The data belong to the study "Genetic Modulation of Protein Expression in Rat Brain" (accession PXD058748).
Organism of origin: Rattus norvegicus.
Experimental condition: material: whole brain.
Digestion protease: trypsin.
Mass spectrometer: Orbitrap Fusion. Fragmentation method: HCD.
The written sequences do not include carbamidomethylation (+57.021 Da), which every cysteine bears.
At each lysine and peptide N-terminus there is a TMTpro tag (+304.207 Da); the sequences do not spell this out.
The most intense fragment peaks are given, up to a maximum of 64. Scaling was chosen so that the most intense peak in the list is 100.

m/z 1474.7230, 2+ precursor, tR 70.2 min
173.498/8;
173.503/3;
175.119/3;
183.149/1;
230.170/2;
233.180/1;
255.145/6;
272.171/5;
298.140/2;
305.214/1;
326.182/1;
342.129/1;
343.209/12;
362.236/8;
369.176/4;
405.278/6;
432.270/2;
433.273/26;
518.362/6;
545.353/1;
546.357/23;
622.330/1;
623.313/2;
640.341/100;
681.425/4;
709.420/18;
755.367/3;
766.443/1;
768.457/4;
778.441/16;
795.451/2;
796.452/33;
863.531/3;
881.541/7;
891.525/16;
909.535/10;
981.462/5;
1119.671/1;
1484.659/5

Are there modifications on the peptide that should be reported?
The answer is no.

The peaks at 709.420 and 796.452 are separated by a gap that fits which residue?
Difference 87.032, in line with serine (S) (residue mass 87.032).

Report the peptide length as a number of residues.
The peptide has 27 residues.

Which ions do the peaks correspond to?
175.119	y(1)
255.145	y(2)-NH3
272.171	y(2)
298.140	int PAE
305.214	tag ion
326.182	y(3)-NH3
342.129	int PED
343.209	y(3)
362.236	b(1)
369.176	int PAEA
405.278	a(2)
433.273	b(2)
518.362	a(3)
546.357	b(3)
622.330	y(6)-H2O
623.313	y(6)-NH3
640.341	y(6)
681.425	a(4)
709.420	b(4)
755.367	y(7)
768.457	a(5)
778.441	b(5)-H2O
796.452	b(5)
881.541	a(6)
891.525	b(6)-H2O
909.535	b(6)
981.462	y(9)
1119.671	b(8)
1484.659	y(16)

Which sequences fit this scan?
GAIYSIPITEDGGGGSSTPEDPAEAPR, 99%

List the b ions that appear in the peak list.
b1, b2, b3, b4, b5, b6 and b8.